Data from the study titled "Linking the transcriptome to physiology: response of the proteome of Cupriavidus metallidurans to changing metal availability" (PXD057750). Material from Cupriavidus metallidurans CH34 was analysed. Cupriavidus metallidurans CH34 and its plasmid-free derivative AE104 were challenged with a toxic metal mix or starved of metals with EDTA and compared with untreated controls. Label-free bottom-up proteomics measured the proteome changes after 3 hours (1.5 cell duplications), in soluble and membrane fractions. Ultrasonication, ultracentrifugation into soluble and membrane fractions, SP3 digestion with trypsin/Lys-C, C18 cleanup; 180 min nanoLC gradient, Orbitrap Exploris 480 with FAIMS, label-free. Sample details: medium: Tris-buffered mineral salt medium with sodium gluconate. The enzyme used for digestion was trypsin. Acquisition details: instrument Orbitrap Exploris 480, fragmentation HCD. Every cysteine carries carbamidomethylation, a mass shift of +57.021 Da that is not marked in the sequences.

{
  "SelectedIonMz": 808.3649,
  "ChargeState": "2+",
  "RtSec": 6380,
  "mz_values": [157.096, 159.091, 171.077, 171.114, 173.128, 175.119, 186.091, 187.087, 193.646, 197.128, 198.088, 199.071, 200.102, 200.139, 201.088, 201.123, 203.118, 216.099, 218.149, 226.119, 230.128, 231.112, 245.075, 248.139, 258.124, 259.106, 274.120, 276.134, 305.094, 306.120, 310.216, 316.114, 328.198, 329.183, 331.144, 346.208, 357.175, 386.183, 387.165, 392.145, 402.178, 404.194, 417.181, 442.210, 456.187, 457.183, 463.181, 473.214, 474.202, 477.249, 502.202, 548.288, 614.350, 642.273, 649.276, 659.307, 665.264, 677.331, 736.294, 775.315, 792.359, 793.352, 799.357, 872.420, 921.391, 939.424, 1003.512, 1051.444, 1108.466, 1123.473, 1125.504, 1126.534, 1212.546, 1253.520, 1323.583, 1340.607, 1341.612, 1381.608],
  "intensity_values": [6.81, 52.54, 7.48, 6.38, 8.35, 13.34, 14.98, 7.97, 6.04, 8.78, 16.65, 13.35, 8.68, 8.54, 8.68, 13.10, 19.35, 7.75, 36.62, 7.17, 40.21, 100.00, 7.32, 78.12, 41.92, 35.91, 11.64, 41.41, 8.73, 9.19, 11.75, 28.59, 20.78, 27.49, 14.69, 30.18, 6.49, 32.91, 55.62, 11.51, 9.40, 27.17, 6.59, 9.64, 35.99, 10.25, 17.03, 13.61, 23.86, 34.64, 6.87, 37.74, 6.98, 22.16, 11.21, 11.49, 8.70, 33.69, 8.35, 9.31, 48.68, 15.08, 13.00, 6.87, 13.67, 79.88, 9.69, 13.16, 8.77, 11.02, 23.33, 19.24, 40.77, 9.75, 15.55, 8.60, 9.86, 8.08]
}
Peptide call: QFQSWFDEAMQAK
Reliability: firm
Modified residues: none | Mass error: +1.0 ppm | Matched intensity: 66% | Taxon: Cupriavidus metallidurans | Order taken from the database: Q1-F2, A12-K13
Assigned peaks:
218.149 → y2
346.208 → y3
477.249 → y4
548.288 → y5
677.331 → y6
792.359 → y7
939.424 → y8
1125.504 → y9
1212.546 → y10
1340.607 → y11
276.134 → b2
404.194 → b3
200.139 → y2-H2O
201.123 → y2-NH3
328.198 → y3-H2O
329.183 → y3-NH3
1108.466 → y9-NH3
1323.583 → y11-NH3
258.124 → b2-H2O
259.106 → b2-NH3
386.183 → b3-H2O
387.165 → b3-NH3
473.214 → b4-H2O
474.202 → b4-NH3
921.391 → b7-H2O
248.139 → a2
799.357 → p-H2O^2
198.088 → int(QS-H2O)
200.102 → int(QA)
201.088 → int(EA)
216.099 → int(QS)
245.075 → int(DE)
274.120 → int(SW)
316.114 → int(DEA)
331.144 → int(AMQ)
392.145 → int(FDE)
402.178 → int(QSW)
463.181 → int(FDEA)
159.091 → imm W
1341.612 → y11 iso1